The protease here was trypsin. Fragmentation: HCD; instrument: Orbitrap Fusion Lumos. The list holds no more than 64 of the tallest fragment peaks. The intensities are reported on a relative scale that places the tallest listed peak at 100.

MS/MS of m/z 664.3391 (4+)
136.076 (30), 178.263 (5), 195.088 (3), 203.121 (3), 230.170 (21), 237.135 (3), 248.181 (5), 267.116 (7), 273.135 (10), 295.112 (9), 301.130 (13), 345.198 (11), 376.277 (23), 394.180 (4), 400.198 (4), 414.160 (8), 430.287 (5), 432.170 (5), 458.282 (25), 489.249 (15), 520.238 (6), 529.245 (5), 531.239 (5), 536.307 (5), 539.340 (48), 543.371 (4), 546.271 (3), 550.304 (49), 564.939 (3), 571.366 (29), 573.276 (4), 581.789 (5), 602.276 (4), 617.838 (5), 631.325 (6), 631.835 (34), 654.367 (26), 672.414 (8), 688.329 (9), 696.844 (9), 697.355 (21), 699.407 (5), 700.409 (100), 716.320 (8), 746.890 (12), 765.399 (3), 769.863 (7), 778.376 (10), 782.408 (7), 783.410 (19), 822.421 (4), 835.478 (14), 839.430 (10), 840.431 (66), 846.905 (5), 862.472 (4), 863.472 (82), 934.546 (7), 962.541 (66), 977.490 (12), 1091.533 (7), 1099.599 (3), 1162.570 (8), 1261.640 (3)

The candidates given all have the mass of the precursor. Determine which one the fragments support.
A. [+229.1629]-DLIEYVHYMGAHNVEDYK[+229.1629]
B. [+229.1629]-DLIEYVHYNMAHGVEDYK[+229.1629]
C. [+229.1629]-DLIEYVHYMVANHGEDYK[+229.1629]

(C)

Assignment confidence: 99%
Peak identities: immonium Y 136.076, internal HG 195.088, tag ion 230.170, internal VH 237.135, internal YM-CO 267.116, internal HY-CO 273.135, internal YM 295.112, internal HY 301.130, b1 345.198, y1 376.277, internal YMV 394.180, internal YVH 400.198, a2 430.287, internal HYM 432.170, b2 458.282, y6++ 489.249, internal EYVH 529.245, internal VHYM 531.239, y2 539.340, a3 543.371, y7++ 546.271, b7++ 550.304, y12+++ 564.939, b3 571.366, y8-NH3++ 573.276, y8++ 581.789, y9++ 631.325, b8++ 631.835, y3 654.367, a4 672.414, y10-NH3++ 688.329, y10++ 696.844, b9++ 697.355, b4 700.409, b10++ 746.890, y4-H2O 765.399, y11-NH3++ 769.863, y11++ 778.376, b11++ 782.408, y4 783.410, y5-H2O 822.421, a5 835.478, b12++ 839.430, y5 840.431, y12++ 846.905, b5 863.472, a6 934.546, b6 962.541, y6 977.490, y7 1091.533, b7 1099.599, y8 1162.570, y9 1261.640